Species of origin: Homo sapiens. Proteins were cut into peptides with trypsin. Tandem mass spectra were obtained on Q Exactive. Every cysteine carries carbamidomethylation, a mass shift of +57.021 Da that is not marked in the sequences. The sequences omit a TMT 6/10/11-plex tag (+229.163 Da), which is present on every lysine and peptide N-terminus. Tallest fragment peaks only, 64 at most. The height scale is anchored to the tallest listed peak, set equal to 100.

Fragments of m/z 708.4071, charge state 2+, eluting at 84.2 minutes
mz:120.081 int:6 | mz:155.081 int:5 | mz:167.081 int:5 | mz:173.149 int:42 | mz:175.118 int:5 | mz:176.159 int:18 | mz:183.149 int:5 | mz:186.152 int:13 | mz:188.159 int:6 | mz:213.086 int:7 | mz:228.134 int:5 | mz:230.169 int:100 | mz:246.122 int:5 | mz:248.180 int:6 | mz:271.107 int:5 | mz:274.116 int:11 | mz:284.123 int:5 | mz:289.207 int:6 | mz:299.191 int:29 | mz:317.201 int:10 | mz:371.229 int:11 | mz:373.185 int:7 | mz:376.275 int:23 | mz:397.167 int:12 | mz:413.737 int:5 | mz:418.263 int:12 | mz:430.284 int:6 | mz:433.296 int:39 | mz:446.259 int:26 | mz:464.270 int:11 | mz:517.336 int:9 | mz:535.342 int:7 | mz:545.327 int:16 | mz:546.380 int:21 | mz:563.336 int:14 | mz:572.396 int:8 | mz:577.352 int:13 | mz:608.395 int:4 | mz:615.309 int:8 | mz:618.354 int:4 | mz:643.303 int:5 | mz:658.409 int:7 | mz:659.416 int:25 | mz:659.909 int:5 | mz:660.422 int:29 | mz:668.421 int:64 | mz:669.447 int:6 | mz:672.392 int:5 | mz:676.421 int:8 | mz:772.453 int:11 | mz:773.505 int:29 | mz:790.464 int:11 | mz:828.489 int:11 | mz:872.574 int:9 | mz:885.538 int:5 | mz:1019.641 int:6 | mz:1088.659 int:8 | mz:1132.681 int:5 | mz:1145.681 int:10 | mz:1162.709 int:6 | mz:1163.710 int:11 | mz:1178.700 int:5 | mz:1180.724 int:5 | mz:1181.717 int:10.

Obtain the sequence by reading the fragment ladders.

A neutral mass of 1414.800 Da follows from the precursor at m/z 708.4071 with charge 2+.

y series from the C-terminal end, starting value H2O + H+ (19.018):
y1 376.275: +357.257 = K(+229.16)
y2 433.296: +57.021 = G
y3 546.380: +113.084 = L/I
y4 660.422: +114.042 = N
y5 773.505: +113.083 = L/I
y6 872.574: +99.069 = V
y7 1019.641: +147.067 = F
Step from the last y ion to MH+: 396.17 = S(+79.97) with the terminal +229.16

In the b series, reading runs from the N-terminus and begins at a proton (1.007):
b1 397.167: +396.160 = S(+79.97) with the terminal +229.16
b3 643.303: +246.136 = a gap, perhaps F + V

The peptide S[Phospho]FVLNLGK is the match, with a theoretical mass of 1414.799 Da. The mass differences alone cannot distinguish L from I.

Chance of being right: 99%
Interpreted peaks:
120.081 → imm. F
230.169 → whole tag
376.275 → y1
397.167 → b1
433.296 → y2
446.259 → b2-H3PO4
545.327 → b3-H3PO4
546.380 → y3
615.309 → a3
643.303 → b3
658.409 → b4-H3PO4
659.416 → prec-H3PO4++
660.422 → y4
772.453 → b5-H3PO4
773.505 → y5
872.574 → y6
885.538 → b6-H3PO4
1019.641 → y7